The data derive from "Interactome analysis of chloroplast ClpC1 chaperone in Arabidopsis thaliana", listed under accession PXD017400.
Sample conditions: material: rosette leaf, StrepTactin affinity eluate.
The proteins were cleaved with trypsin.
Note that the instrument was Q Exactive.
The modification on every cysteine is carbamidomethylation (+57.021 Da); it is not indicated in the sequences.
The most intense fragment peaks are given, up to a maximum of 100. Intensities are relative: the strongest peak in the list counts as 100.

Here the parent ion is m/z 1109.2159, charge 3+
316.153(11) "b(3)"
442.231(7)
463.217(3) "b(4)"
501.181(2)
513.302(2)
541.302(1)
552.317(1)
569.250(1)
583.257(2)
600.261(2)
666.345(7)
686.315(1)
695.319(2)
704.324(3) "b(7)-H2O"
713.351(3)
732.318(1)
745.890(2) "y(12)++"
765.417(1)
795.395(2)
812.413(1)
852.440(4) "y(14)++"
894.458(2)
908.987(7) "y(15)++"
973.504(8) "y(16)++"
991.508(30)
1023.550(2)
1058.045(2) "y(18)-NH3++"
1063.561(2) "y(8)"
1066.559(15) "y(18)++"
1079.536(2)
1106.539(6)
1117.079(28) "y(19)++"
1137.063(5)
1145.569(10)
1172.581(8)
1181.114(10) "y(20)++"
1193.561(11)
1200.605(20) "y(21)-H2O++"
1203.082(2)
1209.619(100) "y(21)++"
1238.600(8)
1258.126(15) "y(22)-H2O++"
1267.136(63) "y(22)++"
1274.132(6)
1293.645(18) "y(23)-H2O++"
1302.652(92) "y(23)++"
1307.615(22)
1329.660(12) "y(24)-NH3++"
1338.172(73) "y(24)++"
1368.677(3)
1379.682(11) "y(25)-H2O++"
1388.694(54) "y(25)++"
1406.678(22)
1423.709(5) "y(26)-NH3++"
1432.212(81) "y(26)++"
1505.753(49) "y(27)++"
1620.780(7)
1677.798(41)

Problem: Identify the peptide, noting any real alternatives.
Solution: SEVFSTAADGQTSVEINVLQGEREFVRDNK
Probability correct: 0.99

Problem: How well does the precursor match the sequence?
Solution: The calculated m/z equals 1109.2147; accordingly, the error equals +1.1 ppm.

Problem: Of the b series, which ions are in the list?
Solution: b3 and b4.